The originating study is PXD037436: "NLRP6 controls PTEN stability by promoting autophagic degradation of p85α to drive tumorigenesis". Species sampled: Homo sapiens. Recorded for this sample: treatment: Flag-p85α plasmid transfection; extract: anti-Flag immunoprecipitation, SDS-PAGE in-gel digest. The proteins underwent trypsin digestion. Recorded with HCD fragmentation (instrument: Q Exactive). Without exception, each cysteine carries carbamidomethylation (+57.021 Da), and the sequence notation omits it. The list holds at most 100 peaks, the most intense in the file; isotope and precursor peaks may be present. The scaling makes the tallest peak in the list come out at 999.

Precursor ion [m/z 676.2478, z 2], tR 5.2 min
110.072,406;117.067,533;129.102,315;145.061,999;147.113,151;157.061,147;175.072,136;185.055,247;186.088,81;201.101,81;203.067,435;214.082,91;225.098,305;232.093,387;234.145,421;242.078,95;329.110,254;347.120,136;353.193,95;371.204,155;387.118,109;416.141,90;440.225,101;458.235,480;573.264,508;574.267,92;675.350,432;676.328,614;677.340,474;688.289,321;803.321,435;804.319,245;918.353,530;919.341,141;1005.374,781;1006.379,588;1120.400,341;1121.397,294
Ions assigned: imm. H 110.072; a2 117.067; y1-18 129.102; b2 145.061; y1 147.113; SD-28 internal 175.072; SD-18 internal 185.055; SD internal 203.067; b3-18 214.082; SH internal 225.098; b3 232.093; y2 234.145; b4-18 329.110; b4 347.120; y3-18 353.193; y3 371.204; b5-18 416.141; y4-18 440.225; y4 458.235; y5 573.264; y5 M+1 574.267; y6 688.289; y7 803.321; y7 M+1 804.319; y9 1005.374; y9 M+1 1006.379; y10 1120.400; y10 M+1 1121.397
Call: SGSDSDDDDSHSK (confidence 0.99)
Mass error: +0.2 ppm
Cleavages seen: 10 of 12
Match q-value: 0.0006
Protein: Pre-mRNA-processing factor 40 homolog A (PRPF40A, O75400)
Taxon: Homo sapiens
Measured neutral mass: 1350.481 Da